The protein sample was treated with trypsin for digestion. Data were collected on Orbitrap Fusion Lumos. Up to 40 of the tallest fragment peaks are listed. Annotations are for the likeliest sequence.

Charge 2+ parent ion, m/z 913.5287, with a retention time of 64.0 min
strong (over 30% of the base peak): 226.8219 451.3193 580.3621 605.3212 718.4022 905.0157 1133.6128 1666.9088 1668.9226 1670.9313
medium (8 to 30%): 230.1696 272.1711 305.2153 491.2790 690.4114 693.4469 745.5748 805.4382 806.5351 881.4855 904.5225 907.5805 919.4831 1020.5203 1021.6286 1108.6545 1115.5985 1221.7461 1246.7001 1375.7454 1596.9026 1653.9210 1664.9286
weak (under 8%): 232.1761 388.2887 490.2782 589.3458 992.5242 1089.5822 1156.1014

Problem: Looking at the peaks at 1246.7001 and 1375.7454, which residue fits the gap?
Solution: Measured gap 129.0453 versus residue mass 129.0426: a match to glutamate (E).

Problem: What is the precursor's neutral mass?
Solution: 1825.043 Da, the result of (m/z minus 1.00728) times 2.

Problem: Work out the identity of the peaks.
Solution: y1 at 451.3193 | y2 at 580.3621 | y3 at 693.4469 | y4 at 806.5351 | y5 at 907.5805 | y6 at 1021.6286 | y7 at 1108.6545 | y8 at 1221.7461 | b2 at 491.2790 | b3 at 605.3212 | b4 at 718.4022 | b5 at 805.4382 | b6 at 919.4831 | b7 at 1020.5203 | b8 at 1133.6128 | b9 at 1246.7001 | b10 at 1375.7454 | b8-H2O at 1115.5985 | a4 at 690.4114 | p-H2O²⁺ at 904.5225 | p-NH3²⁺ at 905.0157 | whole tag at 305.2153

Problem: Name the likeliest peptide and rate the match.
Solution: [TMTpro]-GENLSNTLIEK[TMTpro]
Match confidence: 0.99

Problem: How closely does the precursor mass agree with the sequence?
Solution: The error is -0.8 ppm relative to the theoretical m/z of 913.5294.

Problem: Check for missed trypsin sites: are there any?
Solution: No site was missed.

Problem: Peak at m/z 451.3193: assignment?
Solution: m/z 451.3193, ion y1, the last residue (K), charge 1+.